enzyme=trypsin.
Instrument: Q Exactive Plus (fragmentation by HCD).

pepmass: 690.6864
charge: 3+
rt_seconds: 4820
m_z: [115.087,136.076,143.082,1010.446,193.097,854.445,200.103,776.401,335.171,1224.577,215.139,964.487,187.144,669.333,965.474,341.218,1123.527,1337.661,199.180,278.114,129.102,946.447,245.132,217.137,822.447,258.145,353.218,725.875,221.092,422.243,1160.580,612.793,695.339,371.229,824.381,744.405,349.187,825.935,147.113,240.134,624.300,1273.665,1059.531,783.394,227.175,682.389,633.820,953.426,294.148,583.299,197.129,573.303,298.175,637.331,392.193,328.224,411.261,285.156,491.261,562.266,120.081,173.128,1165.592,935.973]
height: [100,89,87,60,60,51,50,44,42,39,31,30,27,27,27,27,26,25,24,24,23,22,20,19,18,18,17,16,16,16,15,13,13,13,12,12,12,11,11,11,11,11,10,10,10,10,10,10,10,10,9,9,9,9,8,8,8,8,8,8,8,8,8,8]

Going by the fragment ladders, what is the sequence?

From precursor m/z 690.6864 and charge 3+, the neutral mass comes to 2069.037 Da.

y series from the C-terminal end, starting value H2O + H+ (19.018):
y1 147.113: +128.095 = K
y2 294.148: +147.035 = M(+15.99)
y3 422.243: +128.095 = K
y5 624.300: +202.057 = a gap that could be D + S
y6 695.339: +71.039 = A
y7 824.381: +129.042 = E
y8 953.426: +129.045 = E
y9 1010.446: +57.020 = G
y10 1123.527: +113.081 = L/I
y11 1224.577: +101.050 = T
y12 1337.661: +113.084 = L/I
Last y -> MH+ (whole peptide): 732.38 = an unassigned stretch

b series read N-terminus first; origin at a proton (1.007):
b2 143.082: +142.075 = tentatively A + A
b3 200.103: +57.021 = G

Between the cleavages of b 200.103 and y 1337.661, by the precursor mass: 533.29 = an unassigned stretch

From these steps alone: <142.075>G<533.29>LTLGEEA<202.057>KM(ox)K. Each L may be isoleucine.

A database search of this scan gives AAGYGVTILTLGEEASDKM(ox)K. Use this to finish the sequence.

142.075 Da is AA, whose residues add up to 142.074.
533.29 Da is YGVTI, whose residues add up to 533.285.
202.057 Da is SD, whose residues add up to 202.059.
Calculated mass 2069.035 Da; observed 2069.037 Da.

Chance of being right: 99%
Fragment ions: 115.087 a2, 129.102 y1-H2O, 136.076 immonium Y, 143.082 b2, 147.113 y1, 187.144 int TI-CO, 193.097 int GY-CO, 197.129 int TI-H2O, 199.180 int IL-CO, 200.103 b3, 215.139 int TI, 221.092 int GY, 227.175 int IL, 240.134 int GVT-H2O, 258.145 int GVT, 278.114 int GYG, 294.148 y2, 328.224 int TIL, 371.229 int GVTI, 422.243 y3, 562.266 y10^2, 612.793 y11^2, 624.300 y5, 637.331 y12-CH4SO^2, 669.333 y12^2, 695.339 y6, 725.875 y13^2, 744.405 y14-CH4SO^2, 776.401 y14^2, 822.447 y16-CH4SO^2, 824.381 y7, 825.935 y15^2, 854.445 y16^2, 935.973 y17^2, 946.447 y9-CH4SO, 953.426 y8, 964.487 y18^2, 1010.446 y9, 1059.531 y10-CH4SO, 1123.527 y10, 1160.580 y11-CH4SO, 1224.577 y11, 1273.665 y12-CH4SO, 1337.661 y12